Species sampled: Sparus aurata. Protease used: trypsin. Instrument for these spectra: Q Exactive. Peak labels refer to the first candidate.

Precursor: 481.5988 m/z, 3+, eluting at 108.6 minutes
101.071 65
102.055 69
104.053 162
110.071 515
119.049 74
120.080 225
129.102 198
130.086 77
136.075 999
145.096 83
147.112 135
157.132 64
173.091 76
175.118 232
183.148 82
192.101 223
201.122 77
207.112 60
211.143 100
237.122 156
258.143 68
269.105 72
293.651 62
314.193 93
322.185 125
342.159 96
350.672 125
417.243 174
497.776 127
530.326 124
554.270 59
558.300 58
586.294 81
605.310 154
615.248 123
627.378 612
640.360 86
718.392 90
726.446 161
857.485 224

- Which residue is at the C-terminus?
  It is arginine (R).

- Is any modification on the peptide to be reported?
  The answer is no.

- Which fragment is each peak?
  175.12 y1 +R, 417.24 y3 +IE, 530.33 y4 +L, 627.38 y5 +P, 314.19 y5^2+, 726.45 y6 +V, 857.49 y7 +M, 497.78 y8^2+ +H, 640.36 y11^2+ +TAL, 586.29 b5, 293.65 b5^2+, 237.12 a2, 558.30 a5, 145.10 int. TA-CO, 173.09 int. TA, 183.15 int. PL-CO, 211.14 int. PL, 269.11 int. HM, 322.19 int. ALH, 102.06 imm E, 104.05 imm M, 110.07 imm H, 136.08 imm Y

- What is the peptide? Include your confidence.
  1. YTALHMVPLIER 0.99

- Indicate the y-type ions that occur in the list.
  y1, y3, y4, y5, y6, y7, y8 and y11.

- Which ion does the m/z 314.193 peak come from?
  Identity of m/z 314.193: y5^2+ - the last 5 residues (PLIER), charge 2+.